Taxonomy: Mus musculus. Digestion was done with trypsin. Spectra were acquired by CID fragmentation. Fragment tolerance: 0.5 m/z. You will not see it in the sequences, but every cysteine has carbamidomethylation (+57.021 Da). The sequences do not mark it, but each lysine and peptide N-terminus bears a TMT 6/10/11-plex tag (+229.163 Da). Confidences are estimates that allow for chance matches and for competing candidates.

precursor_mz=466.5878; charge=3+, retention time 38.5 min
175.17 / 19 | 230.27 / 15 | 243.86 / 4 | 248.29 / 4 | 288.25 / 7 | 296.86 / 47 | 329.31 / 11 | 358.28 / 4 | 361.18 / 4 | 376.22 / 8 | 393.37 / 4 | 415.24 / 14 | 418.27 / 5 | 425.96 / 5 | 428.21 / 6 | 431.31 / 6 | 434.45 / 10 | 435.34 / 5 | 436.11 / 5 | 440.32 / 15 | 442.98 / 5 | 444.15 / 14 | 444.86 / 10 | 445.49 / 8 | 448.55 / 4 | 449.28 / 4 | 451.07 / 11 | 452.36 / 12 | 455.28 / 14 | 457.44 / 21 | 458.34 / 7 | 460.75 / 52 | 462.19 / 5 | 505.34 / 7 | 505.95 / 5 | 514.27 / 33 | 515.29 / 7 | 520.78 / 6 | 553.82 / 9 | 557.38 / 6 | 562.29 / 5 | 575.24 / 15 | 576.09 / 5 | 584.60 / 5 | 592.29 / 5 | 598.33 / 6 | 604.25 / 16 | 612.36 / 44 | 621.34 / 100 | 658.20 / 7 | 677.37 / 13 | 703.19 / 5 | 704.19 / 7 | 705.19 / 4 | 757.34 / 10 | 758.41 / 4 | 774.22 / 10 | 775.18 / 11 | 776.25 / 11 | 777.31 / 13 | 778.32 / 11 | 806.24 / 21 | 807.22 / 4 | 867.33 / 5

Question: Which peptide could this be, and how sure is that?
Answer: QGVYENFRR (99%)

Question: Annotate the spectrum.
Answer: {"175.17": "y1", "296.86": "y4^2", "358.28": "b1", "361.18": "y5^2", "415.24": "b2", "514.27": "b3", "515.29": "b3+i", "520.78": "y8^2", "592.29": "y4", "612.36": "b8^2", "677.37": "b4"}